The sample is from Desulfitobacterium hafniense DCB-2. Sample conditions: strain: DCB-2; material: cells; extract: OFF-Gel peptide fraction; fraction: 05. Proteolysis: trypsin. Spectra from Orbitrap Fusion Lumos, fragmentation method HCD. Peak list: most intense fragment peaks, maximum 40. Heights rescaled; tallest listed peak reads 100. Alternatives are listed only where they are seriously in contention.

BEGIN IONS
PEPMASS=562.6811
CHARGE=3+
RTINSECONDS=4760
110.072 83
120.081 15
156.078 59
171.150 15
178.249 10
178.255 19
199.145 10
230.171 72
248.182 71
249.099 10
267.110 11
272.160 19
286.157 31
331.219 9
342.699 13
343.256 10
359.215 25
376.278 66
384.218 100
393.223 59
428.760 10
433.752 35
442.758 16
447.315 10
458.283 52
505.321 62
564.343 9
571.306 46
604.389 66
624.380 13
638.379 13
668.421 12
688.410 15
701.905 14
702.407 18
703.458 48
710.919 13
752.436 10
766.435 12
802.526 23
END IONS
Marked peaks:
y1 +K(tmt): 376.278
y2 +E: 505.321
y3 +V: 604.389
y4 +V: 703.458
y5 +V: 802.526
b1 +(tmt)-T: 331.219
b3 +SH(ox): 571.306
b3^2: 286.157
b4^2 +I: 342.699
b5^2 +T: 393.223
b6^2 +V: 442.758
b5-18^2: 384.218
b6-18^2: 433.752
VV-28 internal: 171.150
VV internal: 199.145
H immonium: 110.072
cleaved tag: 230.171
Putative IDs:
- (tmt)-TSH(ox)ITVVVVEK(tmt) (0.75)
- something else (0.25)
Observed mass: 1685.021 Da